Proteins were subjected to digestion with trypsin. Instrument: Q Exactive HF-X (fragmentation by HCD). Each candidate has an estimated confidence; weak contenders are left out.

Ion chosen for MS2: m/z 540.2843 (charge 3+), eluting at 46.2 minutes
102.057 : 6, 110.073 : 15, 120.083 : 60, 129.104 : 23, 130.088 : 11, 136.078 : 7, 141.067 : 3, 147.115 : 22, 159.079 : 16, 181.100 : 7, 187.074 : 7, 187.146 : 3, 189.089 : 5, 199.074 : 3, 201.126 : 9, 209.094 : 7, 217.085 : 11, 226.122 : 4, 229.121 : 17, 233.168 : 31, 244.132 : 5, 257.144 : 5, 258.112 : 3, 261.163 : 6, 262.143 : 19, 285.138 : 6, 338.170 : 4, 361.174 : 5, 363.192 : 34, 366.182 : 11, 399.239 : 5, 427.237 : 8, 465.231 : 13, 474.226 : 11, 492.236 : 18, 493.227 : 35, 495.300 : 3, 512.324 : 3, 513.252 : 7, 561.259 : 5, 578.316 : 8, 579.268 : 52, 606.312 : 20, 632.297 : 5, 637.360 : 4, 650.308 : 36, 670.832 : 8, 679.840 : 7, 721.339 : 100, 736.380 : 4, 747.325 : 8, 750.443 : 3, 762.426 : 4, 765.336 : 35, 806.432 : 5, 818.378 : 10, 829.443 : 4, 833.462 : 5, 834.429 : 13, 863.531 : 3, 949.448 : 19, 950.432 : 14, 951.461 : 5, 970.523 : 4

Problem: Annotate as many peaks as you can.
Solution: 120.083 [imm(F)] | 233.168 [a2] | 129.104 [y1-H2O] | 147.115 [y1] | 606.312 [y10-H2O 2+] | 110.073 [imm(H)] | 130.088 [y1-NH3] | 670.832 [y11-H2O 2+] | 679.840 [y11 2+] | 261.163 [b2] | 102.057 [imm(E)] | 833.462 [y7] | 762.426 [y6] | 736.380 [y12 2+] | 970.523 [y8]

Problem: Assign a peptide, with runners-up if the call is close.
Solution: FIEQMHAWQSTLK
Certainty: strong, 90%

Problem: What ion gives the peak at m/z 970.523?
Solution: The identity of the m/z 970.523 peak is y8: the last 8 residues (HAWQSTLK), charge 1+.

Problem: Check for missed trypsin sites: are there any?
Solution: Count: 0.

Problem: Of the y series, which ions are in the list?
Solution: y1, y6, y7, y8, y11 and y12.

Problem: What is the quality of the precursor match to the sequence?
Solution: The expected m/z is 540.2731, making the error +20.8 ppm.